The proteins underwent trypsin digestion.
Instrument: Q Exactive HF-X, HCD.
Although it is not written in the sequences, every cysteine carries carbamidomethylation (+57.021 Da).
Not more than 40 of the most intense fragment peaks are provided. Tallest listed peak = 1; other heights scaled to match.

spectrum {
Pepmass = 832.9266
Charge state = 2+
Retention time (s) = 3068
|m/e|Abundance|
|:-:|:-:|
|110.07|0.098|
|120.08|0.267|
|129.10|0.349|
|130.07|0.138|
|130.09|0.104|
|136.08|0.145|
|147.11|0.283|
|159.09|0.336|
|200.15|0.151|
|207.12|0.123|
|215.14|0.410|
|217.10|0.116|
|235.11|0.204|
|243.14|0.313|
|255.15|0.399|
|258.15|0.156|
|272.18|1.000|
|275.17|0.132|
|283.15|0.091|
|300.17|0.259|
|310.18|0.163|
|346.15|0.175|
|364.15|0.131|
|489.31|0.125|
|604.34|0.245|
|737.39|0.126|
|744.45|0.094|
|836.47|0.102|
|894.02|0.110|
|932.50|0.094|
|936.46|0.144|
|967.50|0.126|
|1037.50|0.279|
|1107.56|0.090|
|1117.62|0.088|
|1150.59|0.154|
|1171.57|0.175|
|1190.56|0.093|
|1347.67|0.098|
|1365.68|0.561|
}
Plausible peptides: {"WLGGTLTNW[Dioxidation]DTIQK": "90%"}
Molecular formula: C75H113N19O24
Theoretical neutral mass: 1663.8206 Da
Mass error: +10.8 ppm
Backbone bonds with an ion: 8 of 13
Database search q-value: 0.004
Residues whose order the peaks leave open: W1-L2, G3-T5, N8-W9, T11-I12
Peak assignments: 147.11 -> y(1), 275.17 -> y(2), 489.31 -> y(4), 604.34 -> y(5), 936.46 -> y(7), 1037.50 -> y(8), 1150.59 -> y(9), 1365.68 -> y(12), 300.17 -> b(2), 129.10 -> y(1)-H2O, 130.09 -> y(1)-NH3, 258.15 -> y(2)-NH3, 1347.67 -> y(12)-H2O, 272.18 -> a(2), 215.14 -> internal TL, 159.09 -> imm W